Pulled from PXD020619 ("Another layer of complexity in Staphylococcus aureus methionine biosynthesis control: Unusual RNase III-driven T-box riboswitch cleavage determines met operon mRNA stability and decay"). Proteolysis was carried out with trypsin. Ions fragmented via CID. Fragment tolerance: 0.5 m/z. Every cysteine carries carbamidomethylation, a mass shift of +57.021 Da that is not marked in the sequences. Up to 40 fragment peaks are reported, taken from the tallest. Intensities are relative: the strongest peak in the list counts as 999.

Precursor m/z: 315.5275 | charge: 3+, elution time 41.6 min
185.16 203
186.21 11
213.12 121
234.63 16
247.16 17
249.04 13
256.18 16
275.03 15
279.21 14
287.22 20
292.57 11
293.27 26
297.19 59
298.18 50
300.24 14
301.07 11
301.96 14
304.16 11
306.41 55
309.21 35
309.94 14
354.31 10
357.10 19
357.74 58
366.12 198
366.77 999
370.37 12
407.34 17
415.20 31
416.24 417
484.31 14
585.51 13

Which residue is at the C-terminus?
The residue is lysine (K).

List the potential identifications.
LVFTYR[Label:13C(6)15N(4)]K[Label:13C(6)15N(2)]
Estimated confidence: 95%
Not ruled out: none

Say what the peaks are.
m/z 185.16: a2
m/z 213.12: b2
m/z 293.27: y4++
m/z 357.74: y5-H2O++
m/z 366.77: y5++
m/z 416.24: y6++

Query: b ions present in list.
b2.

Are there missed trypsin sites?
None present.

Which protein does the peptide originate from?
Enoyl-[acyl-carrier-protein] reductase [NADPH] (NWMN_0881, A0A0H3K7V7), residues 35 to 41.